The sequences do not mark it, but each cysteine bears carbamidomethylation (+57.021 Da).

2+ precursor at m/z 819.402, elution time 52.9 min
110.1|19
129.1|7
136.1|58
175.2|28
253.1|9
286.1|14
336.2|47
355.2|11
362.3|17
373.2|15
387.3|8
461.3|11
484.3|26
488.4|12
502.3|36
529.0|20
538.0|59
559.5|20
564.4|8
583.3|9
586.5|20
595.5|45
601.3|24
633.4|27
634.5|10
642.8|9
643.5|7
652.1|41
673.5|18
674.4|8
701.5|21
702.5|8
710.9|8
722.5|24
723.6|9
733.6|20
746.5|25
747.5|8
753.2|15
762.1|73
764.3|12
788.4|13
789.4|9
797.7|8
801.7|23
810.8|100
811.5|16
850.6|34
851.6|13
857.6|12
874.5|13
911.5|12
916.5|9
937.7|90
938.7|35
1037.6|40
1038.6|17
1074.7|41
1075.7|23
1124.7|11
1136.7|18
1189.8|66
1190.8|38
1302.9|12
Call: DGYIDHSQYATLVR
ID confidence: confident
Modifications: none; Theoretical neutral mass: 1636.7845 Da; Intensity explained: 65%; Backbone bonds with an ion: 12 of 13; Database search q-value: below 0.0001
Interpreted peaks: 810.8 is precursor-H2O^2 | 937.7 is y8 | 762.1 is y13^2 | 1189.8 is y10 | 538.0 is y9^2 | 136.1 is imm(Y) | 336.2 is b3 | 595.5 is y10^2 | 652.1 is y11^2 | 1074.7 is y9 | 1190.8 is y10 M+1 | 938.7 is y8 M+1 | 850.6 is y7 | 175.2 is y1 | 722.5 is y6 | 1075.7 is y9 M+1 | 701.5 is b6 | 733.6 is y12^2 | 559.5 is y5 | 110.1 is imm(H) | 673.5 is a6 | 851.6 is y7 M+1 | 788.4 is b7 | 1302.9 is y11 | 488.4 is y4 | 723.6 is y6 M+1 | 916.5 is b8 | 702.5 is b6 M+1 | 564.4 is b5 | 387.3 is y3

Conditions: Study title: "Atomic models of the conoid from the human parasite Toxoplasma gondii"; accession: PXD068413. The sample derives from Toxoplasma gondii. Cleavage enzyme: trypsin. Tandem mass spectra were obtained on Orbitrap Eclipse. Fragment masses are of low resolution, good to about 0.5 m/z.